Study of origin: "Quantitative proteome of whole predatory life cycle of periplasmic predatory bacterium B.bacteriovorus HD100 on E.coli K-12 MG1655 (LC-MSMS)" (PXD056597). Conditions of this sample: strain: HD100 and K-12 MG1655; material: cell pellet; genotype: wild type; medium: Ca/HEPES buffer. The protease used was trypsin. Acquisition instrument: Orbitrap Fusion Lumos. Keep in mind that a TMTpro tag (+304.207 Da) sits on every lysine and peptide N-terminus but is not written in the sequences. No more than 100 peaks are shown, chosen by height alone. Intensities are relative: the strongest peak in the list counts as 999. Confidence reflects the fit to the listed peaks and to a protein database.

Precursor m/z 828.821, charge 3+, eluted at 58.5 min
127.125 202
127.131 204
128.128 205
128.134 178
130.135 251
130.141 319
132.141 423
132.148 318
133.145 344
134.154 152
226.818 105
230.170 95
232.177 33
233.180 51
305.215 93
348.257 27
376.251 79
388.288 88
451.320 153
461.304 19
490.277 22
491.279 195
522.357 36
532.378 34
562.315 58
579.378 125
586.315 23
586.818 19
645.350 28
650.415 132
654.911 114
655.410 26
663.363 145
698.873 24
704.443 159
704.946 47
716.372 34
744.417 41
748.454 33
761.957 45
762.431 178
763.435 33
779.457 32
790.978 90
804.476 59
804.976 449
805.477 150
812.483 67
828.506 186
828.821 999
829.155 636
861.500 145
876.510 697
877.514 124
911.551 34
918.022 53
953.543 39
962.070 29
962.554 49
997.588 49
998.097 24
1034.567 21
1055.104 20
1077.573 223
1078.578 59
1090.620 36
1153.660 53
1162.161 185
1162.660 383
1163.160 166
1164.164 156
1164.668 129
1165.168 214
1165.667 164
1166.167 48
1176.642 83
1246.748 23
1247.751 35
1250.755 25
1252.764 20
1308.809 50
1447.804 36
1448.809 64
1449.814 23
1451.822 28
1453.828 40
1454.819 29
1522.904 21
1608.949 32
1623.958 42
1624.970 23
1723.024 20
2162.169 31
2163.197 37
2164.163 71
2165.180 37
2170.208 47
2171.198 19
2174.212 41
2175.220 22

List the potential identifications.
ADATVVTDVKPEAGAK, probability 99%

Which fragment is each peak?
127.125 tag reporter
127.131 tag reporter
128.128 tag reporter
128.134 tag reporter
130.135 tag reporter
130.141 tag reporter
132.141 tag reporter
132.148 tag reporter
133.145 tag reporter
134.154 tag reporter
305.215 whole tag
348.257 a_1
376.251 b_1
451.320 y_1
491.279 b_2
522.357 y_2
532.378 VK internal
562.315 b_3
579.378 y_3
645.350 b_4-H2O
650.415 y_4
654.911 y_7++
655.410 y_7++ isotope
663.363 b_4
704.443 y_8++
704.946 y_8++ isotope
744.417 b_5-H2O
748.454 TDVK internal
761.957 y_9++
762.431 b_5
763.435 b_5 isotope
779.457 y_5
804.976 b_10++
805.477 b_10++ isotope
812.483 y_10++
828.821 precursor+++
829.155 precursor+++ isotope
861.500 b_6
876.510 y_6
877.514 y_6 isotope
911.551 y_12++
918.022 b_12++
953.543 b_13++
962.070 y_13++
962.554 b_7
997.588 y_14++
998.097 y_14++ isotope
1055.104 y_15++
1077.573 b_8
1078.578 b_8 isotope
1176.642 b_9
1308.809 y_7
1522.904 y_9
1608.949 b_10
1623.958 y_10
1624.970 y_10 isotope
1723.024 y_11

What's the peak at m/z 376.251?
Assignment for m/z 376.251: b_1, i.e. the first residue (A), charge 1+.